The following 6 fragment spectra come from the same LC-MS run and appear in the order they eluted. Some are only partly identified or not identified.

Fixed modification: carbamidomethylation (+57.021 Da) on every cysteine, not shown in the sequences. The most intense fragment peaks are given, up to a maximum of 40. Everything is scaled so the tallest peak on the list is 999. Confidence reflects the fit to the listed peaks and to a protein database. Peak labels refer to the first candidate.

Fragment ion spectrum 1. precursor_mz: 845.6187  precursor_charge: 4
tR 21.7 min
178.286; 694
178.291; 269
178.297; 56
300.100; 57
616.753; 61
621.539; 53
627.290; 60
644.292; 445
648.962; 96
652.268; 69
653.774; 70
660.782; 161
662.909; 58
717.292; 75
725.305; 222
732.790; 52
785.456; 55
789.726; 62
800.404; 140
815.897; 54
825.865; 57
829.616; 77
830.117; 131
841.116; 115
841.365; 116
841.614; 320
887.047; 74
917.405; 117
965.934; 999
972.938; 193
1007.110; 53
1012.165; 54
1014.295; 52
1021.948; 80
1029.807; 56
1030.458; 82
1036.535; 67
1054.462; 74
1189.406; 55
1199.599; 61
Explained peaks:
b10-NH3++	616.753
y17+++	644.292
b11-NH3++	652.268
b11++	660.782
b12++	725.305
y7+	800.404
parent-CH4SO++++	829.616
parent-H2O++++	841.116
parent-NH3++++	841.365
parent-NH3++++ iso1	841.614
y16++	917.405
y17++	965.934
y18-NH3++	1021.948
y18++	1030.458
y9+	1036.535
y27+++	1054.462
y10+	1199.599
Call: M[+15.9949]AE[+14.0157]ENKWTDNAEPTEDSSDYHVTTSQHAR
Estimated confidence: very low, 15%
Other contenders: M[+15.9949]AEE[+14.0157]NKWTDNAEPTEDSSDYHVTTSQHAR (very low, 15%); M[+15.9949]AEENKWTD[+14.0157]NAEPTEDSSDYHVTTSQHAR (very low, 5%)
Same sequence; the site is what is uncertain.

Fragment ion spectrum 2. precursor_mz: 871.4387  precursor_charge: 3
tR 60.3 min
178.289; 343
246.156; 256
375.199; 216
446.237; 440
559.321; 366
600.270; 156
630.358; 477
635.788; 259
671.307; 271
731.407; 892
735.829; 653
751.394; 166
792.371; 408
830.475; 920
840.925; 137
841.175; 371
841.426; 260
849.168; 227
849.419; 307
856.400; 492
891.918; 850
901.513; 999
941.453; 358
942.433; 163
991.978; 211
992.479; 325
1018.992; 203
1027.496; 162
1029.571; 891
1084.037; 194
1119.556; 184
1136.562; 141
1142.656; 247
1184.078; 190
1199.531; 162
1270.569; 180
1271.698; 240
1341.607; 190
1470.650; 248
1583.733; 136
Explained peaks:
y3+	375.199
y4+	446.237
y5+	559.321
b9++	600.270
y6+	630.358
b10++	635.788
b11++	671.307
y7+	731.407
b12++	735.829
b13++	792.371
y8+	830.475
b14++	856.400
b15++	891.918
y9+	901.513
b16++	941.453
b7+	942.433
b17++	991.978
b17++ iso1	992.479
b18-NH3++	1018.992
b18++	1027.496
y10+	1029.571
b19++	1084.037
b20++	1119.556
y11+	1142.656
b9+	1199.531
b10+	1270.569
y12+	1271.698
b11+	1341.607
b12+	1470.650
b13+	1583.733
Call: ERQE[+14.0157]QQEQEAAELQAVTAIAE[+14.0157]GR
Estimated confidence: very low, 15%
Other contenders: E[+14.0157]RQEQQEQEAAELQAVTAIAE[+14.0157]GR (very low, 15%); E[+14.0157]RQEQQEQEAAELQAVTAIAEGR[+14.0157] (very low, 15%); ERQE[+14.0157]QQEQEAAELQAVTAIAEGR[+14.0157] (very low, 15%)
Same sequence; the site is what is uncertain.

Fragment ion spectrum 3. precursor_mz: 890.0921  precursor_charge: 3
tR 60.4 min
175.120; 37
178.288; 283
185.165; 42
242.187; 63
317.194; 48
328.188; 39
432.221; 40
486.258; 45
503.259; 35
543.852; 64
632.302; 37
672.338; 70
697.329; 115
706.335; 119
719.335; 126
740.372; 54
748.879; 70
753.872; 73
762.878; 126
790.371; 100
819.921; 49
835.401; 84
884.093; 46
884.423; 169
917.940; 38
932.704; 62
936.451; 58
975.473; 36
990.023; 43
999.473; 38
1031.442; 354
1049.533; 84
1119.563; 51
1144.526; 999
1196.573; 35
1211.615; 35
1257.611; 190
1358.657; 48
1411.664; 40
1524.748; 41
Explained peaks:
y1+	175.120
y3+	317.194
y4+	432.221
b4+	486.258
y5+	503.259
y6+	632.302
b5+	672.338
b11-H2O++	697.329
b11++	706.335
y7+	719.335
b12-H2O++	753.872
b12++	762.878
y8+	790.371
b6+	835.401
parent-H2O+++	884.093
parent-NH3+++	884.423
b7+	936.451
b17++	975.473
y11+	1031.442
b8+	1049.533
y12+	1144.526
b9+	1196.573
y13+	1257.611
y14+	1358.657
b11+	1411.664
b12+	1524.748
Call: IEKDWYTLM[+15.9949]NTIIN[-17.0265]GSASEADAAR
Estimated confidence: medium, 70%
Other contenders: none close

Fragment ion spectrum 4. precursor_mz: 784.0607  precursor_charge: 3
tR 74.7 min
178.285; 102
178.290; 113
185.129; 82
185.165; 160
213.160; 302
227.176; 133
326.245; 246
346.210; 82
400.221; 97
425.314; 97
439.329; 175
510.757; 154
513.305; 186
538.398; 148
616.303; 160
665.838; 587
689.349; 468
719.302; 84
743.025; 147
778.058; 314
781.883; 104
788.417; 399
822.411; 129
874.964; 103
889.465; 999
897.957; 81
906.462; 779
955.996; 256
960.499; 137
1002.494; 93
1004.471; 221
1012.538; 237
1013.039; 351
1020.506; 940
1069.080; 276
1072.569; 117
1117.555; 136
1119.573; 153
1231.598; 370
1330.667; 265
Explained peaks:
b2+	185.129
y3+	346.210
b4+	400.221
y9++	510.757
b5+	513.305
y6+	689.349
parent-H2O+++	778.058
y7+	788.417
y8+	889.465
y9-H2O+	1002.494
b9+	1004.471
y9+	1020.506
b10+	1117.555
y10+	1119.573
b11+	1231.598
b12+	1330.667
Call: LASQLSGW[+31.9898]ELNVMTVDDLQAK
Estimated confidence: fairly high, 85%
Other contenders: none close

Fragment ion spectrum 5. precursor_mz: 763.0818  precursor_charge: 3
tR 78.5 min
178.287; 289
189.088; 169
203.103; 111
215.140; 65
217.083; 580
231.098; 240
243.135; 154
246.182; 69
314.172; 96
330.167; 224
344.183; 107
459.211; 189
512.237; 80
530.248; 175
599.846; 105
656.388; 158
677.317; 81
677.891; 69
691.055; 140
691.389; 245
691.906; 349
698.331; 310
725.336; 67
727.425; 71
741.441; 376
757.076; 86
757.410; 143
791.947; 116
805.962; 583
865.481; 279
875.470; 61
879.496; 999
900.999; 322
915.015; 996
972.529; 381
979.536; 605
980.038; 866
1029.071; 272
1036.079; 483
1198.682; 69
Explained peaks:
a2+	189.088
internal EL-CO	215.140
b2+	217.083
internal EL	243.135
y2+	246.182
internal LEA	314.172
b3+	330.167
internal TVE[+14.0157]	344.183
b4+	459.211
b5-H2O+	512.237
b5+	530.248
y10++	599.846
y11++	656.388
b6+	677.317
y18+++	691.055
y18+++ iso1	691.389
y12++	691.906
y13++	741.441
parent-H2O+++	757.076
parent-NH3+++	757.410
y14++	805.962
y15++	879.496
y16++	915.015
y17++	979.536
y17++ iso1	980.038
y18++	1036.079
y10+	1198.682
Call: SELEAFEVALE[+14.0157]NVRPTVE[+14.0157]VK
Estimated confidence: low, 40%
Other contenders: SELEAFEVALENVR[+14.0157]PTVE[+14.0157]VK (very low, 20%); SELEAFEVALE[+14.0157]NVR[+14.0157]PTVEVK (very low, 20%)
Same sequence; the site is what is uncertain.

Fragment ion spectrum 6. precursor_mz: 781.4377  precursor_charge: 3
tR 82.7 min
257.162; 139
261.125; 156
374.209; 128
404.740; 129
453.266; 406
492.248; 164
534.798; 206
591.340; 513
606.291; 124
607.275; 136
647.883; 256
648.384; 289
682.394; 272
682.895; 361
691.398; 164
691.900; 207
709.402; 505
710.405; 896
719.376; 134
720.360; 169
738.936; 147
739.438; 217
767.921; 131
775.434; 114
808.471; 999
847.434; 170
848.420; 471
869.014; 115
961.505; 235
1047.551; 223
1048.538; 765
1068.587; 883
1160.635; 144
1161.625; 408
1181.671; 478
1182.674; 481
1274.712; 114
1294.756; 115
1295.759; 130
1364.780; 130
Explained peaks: -
Call: unidentified

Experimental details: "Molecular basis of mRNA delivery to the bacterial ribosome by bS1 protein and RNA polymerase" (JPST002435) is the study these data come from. Sample source (organism): Escherichia coli. Conditions of this sample: fraction: peptide SEC fraction 7. Proteolysis was carried out with trypsin. The spectra come from Orbitrap Fusion Lumos, and fragmentation was by HCD.